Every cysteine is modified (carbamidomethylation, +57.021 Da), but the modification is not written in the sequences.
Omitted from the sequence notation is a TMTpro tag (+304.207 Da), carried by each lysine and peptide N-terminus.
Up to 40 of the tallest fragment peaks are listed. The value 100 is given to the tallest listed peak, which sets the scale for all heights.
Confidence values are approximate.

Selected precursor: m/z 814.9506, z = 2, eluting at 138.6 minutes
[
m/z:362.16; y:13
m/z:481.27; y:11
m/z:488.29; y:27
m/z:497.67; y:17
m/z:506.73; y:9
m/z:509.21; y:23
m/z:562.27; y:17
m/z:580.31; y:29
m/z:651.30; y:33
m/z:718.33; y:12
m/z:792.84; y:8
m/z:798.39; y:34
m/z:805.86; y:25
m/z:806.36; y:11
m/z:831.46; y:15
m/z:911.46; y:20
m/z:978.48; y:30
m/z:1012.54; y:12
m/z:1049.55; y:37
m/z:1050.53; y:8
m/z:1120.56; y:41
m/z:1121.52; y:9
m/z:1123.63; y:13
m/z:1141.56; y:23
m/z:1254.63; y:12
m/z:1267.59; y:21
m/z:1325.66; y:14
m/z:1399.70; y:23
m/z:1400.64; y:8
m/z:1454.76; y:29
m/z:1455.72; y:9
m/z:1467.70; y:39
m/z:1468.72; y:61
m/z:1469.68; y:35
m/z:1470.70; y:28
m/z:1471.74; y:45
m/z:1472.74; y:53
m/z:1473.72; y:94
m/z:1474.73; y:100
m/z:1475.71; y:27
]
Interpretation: GFAAFLTELAER (confidence 0.99)
Formula: C69[13C]7H118N16[15N]2O21
Calculated mass: 1627.8894 Da
Precursor error: -1.7 ppm
Share of listed intensity explained: 48%
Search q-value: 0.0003
Protein: Condensin complex subunit 1 (NCAPD2, Q15021)
Measured neutral mass: 1627.887 Da
Order not fixed by the main ion series: none
Labelled peaks: 362.16 -> b1, 481.27 -> a2, 488.29 -> y4, 509.21 -> b2, 562.27 -> b3-H2O, 580.31 -> b3, 651.30 -> b4, 718.33 -> y6, 798.39 -> b5, 805.86 -> prec-H2O(2+), 831.46 -> y7, 911.46 -> b6, 978.48 -> y8, 1012.54 -> b7, 1049.55 -> y9, 1050.53 -> y9 M+1, 1120.56 -> y10, 1121.52 -> y10 M+1, 1123.63 -> b8-H2O, 1141.56 -> b8, 1254.63 -> b9, 1267.59 -> y11, 1325.66 -> b10, 1454.76 -> b11, 1455.72 -> b11 M+1

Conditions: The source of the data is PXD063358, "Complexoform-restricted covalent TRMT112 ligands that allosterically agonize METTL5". Sample origin: Homo sapiens. The sample: strain: Ramos; material: cells; extract: streptavidin enrichment of probe-labelled proteins (protein-directed ABPP); method: TMT multiplex, MS3, Orbitrap; multiplexed conditions: DMSO or competitors FWG-1A, FWG-1B, FWG-2A, FWG-2B (50 µM, 3 h) followed by alkyne probes FWG-3A, FWG-3B, FWG-4A, FWG-4B (10 µM, 1 h); fraction: 09. Cleavage enzyme: trypsin. Peptides were fragmented with CID. Fragment tolerance: 0.5 m/z.